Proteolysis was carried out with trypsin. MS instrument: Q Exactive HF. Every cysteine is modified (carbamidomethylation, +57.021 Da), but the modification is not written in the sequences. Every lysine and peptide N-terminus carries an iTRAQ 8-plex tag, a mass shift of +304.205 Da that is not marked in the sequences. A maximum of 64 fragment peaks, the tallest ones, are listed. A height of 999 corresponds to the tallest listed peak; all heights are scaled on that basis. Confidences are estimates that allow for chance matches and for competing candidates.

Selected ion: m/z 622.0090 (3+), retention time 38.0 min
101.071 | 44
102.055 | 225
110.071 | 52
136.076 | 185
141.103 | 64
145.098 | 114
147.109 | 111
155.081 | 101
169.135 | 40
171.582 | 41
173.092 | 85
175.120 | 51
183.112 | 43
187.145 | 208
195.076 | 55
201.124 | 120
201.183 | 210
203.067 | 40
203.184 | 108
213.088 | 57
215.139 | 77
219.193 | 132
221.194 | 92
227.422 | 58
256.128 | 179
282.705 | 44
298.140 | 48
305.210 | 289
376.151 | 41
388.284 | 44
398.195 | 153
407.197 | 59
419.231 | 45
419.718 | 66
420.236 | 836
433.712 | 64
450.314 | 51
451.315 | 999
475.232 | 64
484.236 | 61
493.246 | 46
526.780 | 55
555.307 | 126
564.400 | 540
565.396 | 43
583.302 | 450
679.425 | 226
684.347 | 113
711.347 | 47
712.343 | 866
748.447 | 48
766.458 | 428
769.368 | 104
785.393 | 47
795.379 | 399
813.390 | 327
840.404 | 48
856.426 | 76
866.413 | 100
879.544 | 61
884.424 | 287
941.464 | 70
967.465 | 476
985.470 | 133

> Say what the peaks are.
102.055 E immonium | 136.076 Y immonium | 145.098 int. TA-CO | 155.081 int. TA-H2O | 173.092 int. TA | 183.112 int. LS-H2O | 187.145 int. TL-CO | 201.124 int. LS | 203.067 int. SD | 215.139 int. TL | 282.705 y2++ | 305.210 cleaved tag | 420.236 b1+ | 451.315 y1+ | 555.307 a2+ | 564.400 y2+ | 583.302 b2+ | 679.425 y3+ | 684.347 a3+ | 712.343 b3+ | 748.447 y4-H2O+ | 766.458 y4+ | 785.393 a4+ | 795.379 b4-H2O+ | 813.390 b4+ | 856.426 a5+ | 866.413 b5-H2O+ | 879.544 y5+ | 884.424 b5+ | 967.465 b6-H2O+ | 985.470 b6+

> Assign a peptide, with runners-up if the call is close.
DYETATLSDIK, 99%

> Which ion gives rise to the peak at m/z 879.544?
The identity of the m/z 879.544 peak is y5+: the last 5 residues (LSDIK), charge 1+.

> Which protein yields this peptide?
Actinin alpha 4 (A0A8C2RD35), residues 400 to 410 (other genes whose proteins hold it: 3).

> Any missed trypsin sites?
None present.